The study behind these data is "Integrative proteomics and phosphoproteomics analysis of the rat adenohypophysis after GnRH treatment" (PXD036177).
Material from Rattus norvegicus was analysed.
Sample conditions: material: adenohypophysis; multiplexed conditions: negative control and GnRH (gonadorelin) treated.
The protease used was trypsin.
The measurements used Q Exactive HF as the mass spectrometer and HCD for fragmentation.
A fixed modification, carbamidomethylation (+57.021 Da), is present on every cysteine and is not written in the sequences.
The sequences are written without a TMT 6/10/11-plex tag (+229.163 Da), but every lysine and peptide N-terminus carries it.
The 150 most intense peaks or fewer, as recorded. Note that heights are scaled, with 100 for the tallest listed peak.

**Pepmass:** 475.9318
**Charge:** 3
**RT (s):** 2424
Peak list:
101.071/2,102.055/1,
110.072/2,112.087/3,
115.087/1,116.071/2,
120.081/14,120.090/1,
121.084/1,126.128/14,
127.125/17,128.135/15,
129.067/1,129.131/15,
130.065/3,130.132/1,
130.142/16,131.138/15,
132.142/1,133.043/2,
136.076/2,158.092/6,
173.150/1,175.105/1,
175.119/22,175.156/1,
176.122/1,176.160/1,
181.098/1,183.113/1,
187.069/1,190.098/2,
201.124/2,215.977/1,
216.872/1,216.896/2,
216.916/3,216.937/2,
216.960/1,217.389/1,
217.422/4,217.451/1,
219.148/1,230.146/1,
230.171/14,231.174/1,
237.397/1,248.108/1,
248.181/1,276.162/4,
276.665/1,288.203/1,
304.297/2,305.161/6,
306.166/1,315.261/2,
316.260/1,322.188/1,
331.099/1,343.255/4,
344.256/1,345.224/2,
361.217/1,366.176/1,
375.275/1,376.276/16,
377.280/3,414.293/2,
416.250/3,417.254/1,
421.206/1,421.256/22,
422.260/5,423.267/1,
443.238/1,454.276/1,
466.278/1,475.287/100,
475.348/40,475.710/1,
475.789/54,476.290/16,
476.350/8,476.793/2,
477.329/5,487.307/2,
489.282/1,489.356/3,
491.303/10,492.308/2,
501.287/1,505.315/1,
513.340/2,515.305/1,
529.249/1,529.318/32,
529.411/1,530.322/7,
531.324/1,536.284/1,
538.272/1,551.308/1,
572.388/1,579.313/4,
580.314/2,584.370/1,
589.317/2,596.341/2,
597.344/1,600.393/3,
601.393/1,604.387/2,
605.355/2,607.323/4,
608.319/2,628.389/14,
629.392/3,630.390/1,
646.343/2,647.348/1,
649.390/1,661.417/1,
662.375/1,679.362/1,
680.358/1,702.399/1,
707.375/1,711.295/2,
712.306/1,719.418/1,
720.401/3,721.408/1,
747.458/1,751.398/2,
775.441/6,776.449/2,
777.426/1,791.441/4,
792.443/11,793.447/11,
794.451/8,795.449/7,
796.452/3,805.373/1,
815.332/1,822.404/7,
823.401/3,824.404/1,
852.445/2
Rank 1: WYQDLDK
Match probability: 98%
Formula: C61[13C]8H102N12[15N]2O18
Calculated monoisotopic mass: 1424.7706 Da
Precursor mass error: +2.1 ppm
Backbone bonds with an ion: 6 of 6
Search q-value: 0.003
Source protein: Pcyox1l protein (Pcyox1l, B5DEI0)
Residues: 474-480
Organism: Rattus norvegicus
Measured neutral mass: 1424.774 Da
Order taken from the database: none
What each peak is: 127.125 tag reporter, 130.142 tag reporter, 376.276 y1, 131.138 tag reporter, 129.131 tag reporter, 128.135 tag reporter, 230.171 intact tag, 126.128 tag reporter, 491.303 y2, 822.404 b4, 579.313 b2, 416.250 b1, 823.401 b4 isotope, 377.280 y1 isotope, 136.076 imm. Y, 604.387 y3, 492.308 y2 isotope, 101.071 imm. Q, 580.314 b2 isotope, 707.375 b3, 231.174 intact tag isotope, 719.418 y4, 805.373 b4-NH3, 130.132 tag reporter, 417.254 b1 isotope, 824.404 b4 2nd isotope, 132.142 tag reporter isotope